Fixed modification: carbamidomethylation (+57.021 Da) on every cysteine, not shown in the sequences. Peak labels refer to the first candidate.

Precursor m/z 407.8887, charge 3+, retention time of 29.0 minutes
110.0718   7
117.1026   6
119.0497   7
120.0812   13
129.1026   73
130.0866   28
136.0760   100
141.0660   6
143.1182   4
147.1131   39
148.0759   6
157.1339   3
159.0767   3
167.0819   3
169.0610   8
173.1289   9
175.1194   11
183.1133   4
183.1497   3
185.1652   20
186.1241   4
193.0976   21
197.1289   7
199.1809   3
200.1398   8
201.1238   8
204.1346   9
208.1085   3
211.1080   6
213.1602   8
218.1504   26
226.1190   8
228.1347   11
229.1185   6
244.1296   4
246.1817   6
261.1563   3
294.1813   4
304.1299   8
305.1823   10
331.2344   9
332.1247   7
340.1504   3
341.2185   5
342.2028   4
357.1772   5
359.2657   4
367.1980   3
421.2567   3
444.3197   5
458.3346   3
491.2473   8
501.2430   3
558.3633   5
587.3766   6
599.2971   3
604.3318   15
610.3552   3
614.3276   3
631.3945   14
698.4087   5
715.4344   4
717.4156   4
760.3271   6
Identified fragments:
m/z 147.1131: y1 +K
m/z 218.1504: y2 +A
m/z 331.2344: y3 +I
m/z 444.3197: y4 +L
m/z 558.3633: y5 +N
m/z 129.1026: y1-H2O
m/z 130.0866: y1-NH3
m/z 200.1398: y2-H2O
m/z 201.1238: y2-NH3
m/z 169.0610: b2-H2O
m/z 332.1247: b3-H2O
m/z 760.3271: b7-H2O
m/z 159.0767: a2
m/z 341.2185: internal-NLI
m/z 136.0760: Y immonium
Peptide: EGYADKNLIAK
Assignment confidence: very strong, 99%
Modified residues: none | Formula: C54H88N14O18 | Error: +3.4 ppm | Intensity explained: 51% | Bond coverage: 5 of 10 | Measured neutral mass: 1220.644 Da | Order not fixed by the main ion series: E1-K6

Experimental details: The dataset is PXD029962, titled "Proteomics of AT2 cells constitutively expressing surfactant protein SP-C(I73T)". Derived from Mus musculus. Protein digestion was performed with trypsin. The mass spectrometer used was Q Exactive HF, with HCD as the fragmentation method.